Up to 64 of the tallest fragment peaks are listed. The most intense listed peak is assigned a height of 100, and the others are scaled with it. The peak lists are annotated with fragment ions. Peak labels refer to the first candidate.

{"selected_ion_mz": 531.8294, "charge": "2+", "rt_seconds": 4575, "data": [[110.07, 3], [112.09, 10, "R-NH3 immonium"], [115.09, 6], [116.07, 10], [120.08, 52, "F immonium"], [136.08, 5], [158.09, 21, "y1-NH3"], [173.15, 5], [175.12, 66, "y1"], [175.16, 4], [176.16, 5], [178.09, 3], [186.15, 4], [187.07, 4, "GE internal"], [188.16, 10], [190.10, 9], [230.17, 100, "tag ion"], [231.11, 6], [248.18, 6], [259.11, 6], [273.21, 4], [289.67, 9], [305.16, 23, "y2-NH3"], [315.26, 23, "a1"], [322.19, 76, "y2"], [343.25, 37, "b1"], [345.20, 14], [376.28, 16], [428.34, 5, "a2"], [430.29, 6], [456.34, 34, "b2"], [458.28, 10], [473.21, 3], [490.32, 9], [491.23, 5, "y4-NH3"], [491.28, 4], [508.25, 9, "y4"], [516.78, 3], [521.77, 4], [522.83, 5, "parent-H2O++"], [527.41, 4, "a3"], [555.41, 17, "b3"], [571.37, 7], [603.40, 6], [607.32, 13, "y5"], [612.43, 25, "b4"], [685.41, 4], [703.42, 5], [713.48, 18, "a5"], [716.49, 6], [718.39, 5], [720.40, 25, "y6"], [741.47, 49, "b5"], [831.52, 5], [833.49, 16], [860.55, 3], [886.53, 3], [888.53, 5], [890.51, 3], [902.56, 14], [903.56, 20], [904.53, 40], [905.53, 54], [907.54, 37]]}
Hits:
1. [TMT6plex]-LLVGEFR: 0.99
Formula: C47[13C]4H84N11[15N]O12
Monoisotopic mass: 1061.6436 Da
Precursor mass error: +0.6 ppm
Bonds covered: 6 of 6
Taxon: Synechococcus elongatus
Residues whose order the peaks leave open: none

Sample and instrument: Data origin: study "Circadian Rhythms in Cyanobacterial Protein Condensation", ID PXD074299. Sample species: Synechococcus elongatus PCC 7942 = FACHB-805. Sample conditions: strain: PCC 7942; time: dusk; extract: insoluble pellet fraction. Peptides were produced with trypsin as the protease. Spectra were acquired by HCD fragmentation; the instrument was Orbitrap Fusion Lumos.